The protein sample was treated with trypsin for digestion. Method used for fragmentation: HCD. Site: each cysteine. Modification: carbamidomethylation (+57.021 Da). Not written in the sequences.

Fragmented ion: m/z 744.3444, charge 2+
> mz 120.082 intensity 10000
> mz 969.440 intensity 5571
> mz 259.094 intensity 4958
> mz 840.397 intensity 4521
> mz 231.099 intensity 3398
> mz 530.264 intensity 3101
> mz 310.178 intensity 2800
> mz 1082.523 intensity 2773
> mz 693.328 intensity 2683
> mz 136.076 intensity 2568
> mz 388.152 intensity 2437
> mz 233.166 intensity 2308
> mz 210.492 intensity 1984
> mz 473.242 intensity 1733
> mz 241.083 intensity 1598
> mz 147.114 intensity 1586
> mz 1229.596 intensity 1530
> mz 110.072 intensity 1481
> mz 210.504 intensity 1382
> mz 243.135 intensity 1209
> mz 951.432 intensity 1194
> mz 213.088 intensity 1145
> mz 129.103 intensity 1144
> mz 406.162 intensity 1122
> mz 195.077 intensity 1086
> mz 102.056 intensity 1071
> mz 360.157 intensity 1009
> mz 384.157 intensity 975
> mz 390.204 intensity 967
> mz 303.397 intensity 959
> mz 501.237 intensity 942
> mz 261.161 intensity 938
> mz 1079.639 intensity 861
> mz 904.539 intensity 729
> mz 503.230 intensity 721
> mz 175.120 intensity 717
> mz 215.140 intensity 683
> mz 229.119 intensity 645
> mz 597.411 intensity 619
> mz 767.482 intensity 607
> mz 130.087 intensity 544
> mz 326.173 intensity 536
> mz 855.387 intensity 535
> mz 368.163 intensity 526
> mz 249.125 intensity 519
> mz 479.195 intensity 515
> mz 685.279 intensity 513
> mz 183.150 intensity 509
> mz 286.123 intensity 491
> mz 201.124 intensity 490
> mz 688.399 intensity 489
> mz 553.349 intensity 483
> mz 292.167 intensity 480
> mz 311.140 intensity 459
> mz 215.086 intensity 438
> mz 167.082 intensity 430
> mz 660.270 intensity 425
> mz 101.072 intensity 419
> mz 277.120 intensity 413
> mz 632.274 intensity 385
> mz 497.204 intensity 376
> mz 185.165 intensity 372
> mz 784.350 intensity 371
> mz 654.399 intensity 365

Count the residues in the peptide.
Length: 11 residues.

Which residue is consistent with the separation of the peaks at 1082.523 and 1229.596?
gap=147.073; residue=phenylalanine (F); residue mass=147.068

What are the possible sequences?
EEFLEFYGYYK - 0.99

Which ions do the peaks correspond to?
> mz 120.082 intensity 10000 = F immonium
> mz 969.440 intensity 5571 = y7
> mz 259.094 intensity 4958 = b2
> mz 840.397 intensity 4521 = y6
> mz 231.099 intensity 3398 = a2
> mz 530.264 intensity 3101 = y4
> mz 310.178 intensity 2800 = y2
> mz 1082.523 intensity 2773 = y8
> mz 693.328 intensity 2683 = y5
> mz 136.076 intensity 2568 = Y immonium
> mz 388.152 intensity 2437 = b3-H2O
> mz 233.166 intensity 2308 = FL-CO internal
> mz 210.492 intensity 1984 = ?
> mz 473.242 intensity 1733 = y3
> mz 241.083 intensity 1598 = b2-H2O
> mz 147.114 intensity 1586 = y1
> mz 1229.596 intensity 1530 = y9
> mz 110.072 intensity 1481 = ?
> mz 210.504 intensity 1382 = ?
> mz 243.135 intensity 1209 = LE internal
> mz 951.432 intensity 1194 = y7-H2O
> mz 213.088 intensity 1145 = ?
> mz 129.103 intensity 1144 = y1-H2O
> mz 406.162 intensity 1122 = b3
> mz 195.077 intensity 1086 = ?
> mz 102.056 intensity 1071 = a1
> mz 360.157 intensity 1009 = ?
> mz 384.157 intensity 975 = YGY internal
> mz 390.204 intensity 967 = EFL internal
> mz 303.397 intensity 959 = ?
> mz 501.237 intensity 942 = b4-H2O
> mz 261.161 intensity 938 = FL internal
> mz 1079.639 intensity 861 = ?
> mz 904.539 intensity 729 = ?
> mz 503.230 intensity 721 = ?
> mz 175.120 intensity 717 = ?
> mz 215.140 intensity 683 = LE-CO internal
> mz 229.119 intensity 645 = ?
> mz 597.411 intensity 619 = ?
> mz 767.482 intensity 607 = ?
> mz 130.087 intensity 544 = y1-NH3
> mz 326.173 intensity 536 = ?
> mz 855.387 intensity 535 = ?
> mz 368.163 intensity 526 = FYG internal
> mz 249.125 intensity 519 = EF-CO internal
> mz 479.195 intensity 515 = ?
> mz 685.279 intensity 513 = ?
> mz 183.150 intensity 509 = ?
> mz 286.123 intensity 491 = ?
> mz 201.124 intensity 490 = ?
> mz 688.399 intensity 489 = ?
> mz 553.349 intensity 483 = ?
> mz 292.167 intensity 480 = y2-H2O
> mz 311.140 intensity 459 = FY internal
> mz 215.086 intensity 438 = ?
> mz 167.082 intensity 430 = ?
> mz 660.270 intensity 425 = ?
> mz 101.072 intensity 419 = ?
> mz 277.120 intensity 413 = EF internal
> mz 632.274 intensity 385 = ?
> mz 497.204 intensity 376 = EFYG internal
> mz 185.165 intensity 372 = ?
> mz 784.350 intensity 371 = ?
> mz 654.399 intensity 365 = ?
Likely interfering peptide: IPNFLHLTPPAIR, 2+, precursor 744.94. Ions: 175.12 (y1); 553.35 (y5); 654.40 (y6); 767.48 (y7); 904.54 (y8)